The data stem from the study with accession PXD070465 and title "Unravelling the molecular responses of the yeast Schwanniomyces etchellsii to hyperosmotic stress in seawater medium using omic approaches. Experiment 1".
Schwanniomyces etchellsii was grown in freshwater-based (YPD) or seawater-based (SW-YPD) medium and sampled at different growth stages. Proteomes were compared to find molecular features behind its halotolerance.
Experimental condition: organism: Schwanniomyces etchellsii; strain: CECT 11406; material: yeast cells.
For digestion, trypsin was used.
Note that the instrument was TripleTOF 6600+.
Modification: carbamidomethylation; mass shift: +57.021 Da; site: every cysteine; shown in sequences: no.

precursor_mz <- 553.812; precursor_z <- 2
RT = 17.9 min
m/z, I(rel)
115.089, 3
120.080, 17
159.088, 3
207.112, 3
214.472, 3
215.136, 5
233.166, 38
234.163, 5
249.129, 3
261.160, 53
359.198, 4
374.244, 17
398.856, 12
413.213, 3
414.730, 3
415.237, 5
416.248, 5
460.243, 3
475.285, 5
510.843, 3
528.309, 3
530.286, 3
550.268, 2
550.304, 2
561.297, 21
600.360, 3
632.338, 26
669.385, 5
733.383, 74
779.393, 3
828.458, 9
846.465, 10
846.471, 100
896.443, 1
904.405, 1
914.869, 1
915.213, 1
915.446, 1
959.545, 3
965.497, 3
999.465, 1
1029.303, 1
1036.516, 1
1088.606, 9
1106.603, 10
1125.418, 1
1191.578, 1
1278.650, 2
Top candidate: FILTATTSPR [almost certain, 99%]
PTMs: none | Monoisotopic mass: 1105.6132 Da | Cleavages seen: 7 of 9 | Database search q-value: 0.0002 | Measured neutral mass: 1105.609 Da | Order not fixed by the main ion series: S8-R10
Peaks accounted for: 120.080 = imm(F), 233.166 = a2, 261.160 = b2, 359.198 = y3, 374.244 = b3, 414.730 = y8-H2O++, 460.243 = y4, 475.285 = b4, 528.309 = b5-H2O, 561.297 = y5, 632.338 = y6, 733.383 = y7, 828.458 = y8-H2O, 846.471 = y8, 959.545 = y9